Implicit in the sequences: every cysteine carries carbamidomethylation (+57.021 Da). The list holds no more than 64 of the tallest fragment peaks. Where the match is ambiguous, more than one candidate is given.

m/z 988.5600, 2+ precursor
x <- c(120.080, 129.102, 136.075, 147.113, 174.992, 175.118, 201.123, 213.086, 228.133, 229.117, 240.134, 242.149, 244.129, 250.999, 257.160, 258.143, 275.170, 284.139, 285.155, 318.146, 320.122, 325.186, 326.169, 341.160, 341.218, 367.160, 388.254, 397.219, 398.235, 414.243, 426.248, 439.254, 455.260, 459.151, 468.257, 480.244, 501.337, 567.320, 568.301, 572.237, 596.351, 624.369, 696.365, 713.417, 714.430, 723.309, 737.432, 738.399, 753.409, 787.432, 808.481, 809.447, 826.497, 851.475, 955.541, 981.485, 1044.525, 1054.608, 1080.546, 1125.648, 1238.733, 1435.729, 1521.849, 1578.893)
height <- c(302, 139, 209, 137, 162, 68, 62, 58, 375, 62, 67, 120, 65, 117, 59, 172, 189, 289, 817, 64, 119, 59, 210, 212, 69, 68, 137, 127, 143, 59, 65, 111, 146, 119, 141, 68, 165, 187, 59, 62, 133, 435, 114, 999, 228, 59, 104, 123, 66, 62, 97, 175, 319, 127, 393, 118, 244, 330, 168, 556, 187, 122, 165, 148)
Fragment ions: 147.11 -> y1 +K, 275.17 -> y2 +Q, 388.25 -> y3 +I, 501.34 -> y4 +L, 713.42 -> y6 +PD, 826.50 -> y7 +I, 955.54 -> y8 +E, 1054.61 -> y9 +V, 1125.65 -> y10 +A, 1238.73 -> y11 +L, 1521.85 -> y13 +PW, 1578.89 -> y14 +G, 228.13 -> b2 +[Carbamyl]-AL, 285.16 -> b3 +G, 398.24 -> b4 +L, 455.26 -> b5 +G, 738.40 -> b7 +PW, 851.48 -> b8 +L, 129.10 -> y1-H2O, 258.14 -> y2-NH3, 808.48 -> y7-H2O, 257.16 -> a3, 201.12 -> int. VE-CO, 213.09 -> int. PD, 229.12 -> int. VE, 242.15 -> int. IQ, 284.14 -> int. PW, 325.19 -> int. GLGP, 326.17 -> int. IPD, 341.16 -> int. GPW, 341.22 -> int. LGLG, 439.25 -> int. VEIP, 468.26 -> int. PWLA, 696.37 -> int. PWLAVE
Peptide call: [Carbamyl]-ALGLGPWLAVEIPDLIQK (near certain)
PTMs: carbamylation on the N-terminus
Theoretical neutral mass: 1975.1142 Da
Error: -4.5 ppm
Backbone bonds with an ion: 14 of 17
Protein: Ubiquitin-fold modifier-conjugating enzyme 1 (UFC1, Q9Y3C8)
Protein positions: 139-156
Precursor neutral mass: 1975.105 Da
Order not shown by the fragments: A1-L2, P6-W7, P13-D14

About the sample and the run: The material is from Homo sapiens. Recorded for this sample: run type: fraction series; strain: HEK293; material: cells; dose: 1 mg peptide; fraction: 01. Method used for fragmentation: HCD.